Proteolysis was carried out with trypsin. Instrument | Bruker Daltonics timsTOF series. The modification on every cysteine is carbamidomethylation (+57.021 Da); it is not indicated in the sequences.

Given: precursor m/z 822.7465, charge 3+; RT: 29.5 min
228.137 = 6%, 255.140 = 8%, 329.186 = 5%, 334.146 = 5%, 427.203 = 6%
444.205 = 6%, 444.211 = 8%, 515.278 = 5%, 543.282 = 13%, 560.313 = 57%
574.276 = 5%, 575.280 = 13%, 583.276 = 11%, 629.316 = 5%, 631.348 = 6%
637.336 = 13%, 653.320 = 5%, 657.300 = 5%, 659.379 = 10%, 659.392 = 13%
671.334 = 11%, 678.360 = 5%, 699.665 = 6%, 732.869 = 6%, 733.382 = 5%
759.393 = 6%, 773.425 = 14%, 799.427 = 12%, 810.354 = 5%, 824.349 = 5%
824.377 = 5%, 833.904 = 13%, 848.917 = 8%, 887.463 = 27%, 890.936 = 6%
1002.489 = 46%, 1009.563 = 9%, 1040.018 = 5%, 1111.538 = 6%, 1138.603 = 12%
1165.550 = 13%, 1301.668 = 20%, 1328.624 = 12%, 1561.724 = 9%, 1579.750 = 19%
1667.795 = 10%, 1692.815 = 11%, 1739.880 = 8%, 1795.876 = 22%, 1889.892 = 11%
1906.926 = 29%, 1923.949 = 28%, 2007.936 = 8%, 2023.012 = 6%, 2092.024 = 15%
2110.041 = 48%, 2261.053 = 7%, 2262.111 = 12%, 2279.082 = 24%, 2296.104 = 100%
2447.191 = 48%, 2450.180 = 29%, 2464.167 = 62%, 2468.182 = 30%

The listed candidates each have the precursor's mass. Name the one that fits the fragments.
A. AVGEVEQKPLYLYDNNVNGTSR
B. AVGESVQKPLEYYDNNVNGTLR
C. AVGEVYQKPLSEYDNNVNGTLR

B fits best. The b and y ions that match come to 3 for A, 25 for B and 14 for C.

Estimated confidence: 99%
Fragment matches:
b_3: 228.137
int(ESVQ): 444.205
b_5: 444.211
a_6: 515.278
b_6: 543.282
y_5: 560.313
y_10-H2O++: 574.276
y_10++: 583.276
b_7-H2O: 653.320
y_6: 659.379
b_7: 671.334
b_13++: 732.869
y_7: 773.425
b_8: 799.427
y_8: 887.463
y_9: 1002.489
b_10: 1009.563
y_19-NH3++: 1111.538
b_11: 1138.603
y_10: 1165.550
b_12: 1301.668
y_11: 1328.624
b_14-H2O: 1561.724
b_14: 1579.750
y_14: 1667.795
y_15: 1795.876
b_17-NH3: 1889.892
b_17: 1906.926
y_16: 1923.949
y_17: 2023.012
y_18-H2O: 2092.024
y_18: 2110.041
y_20-NH3: 2279.082
y_20: 2296.104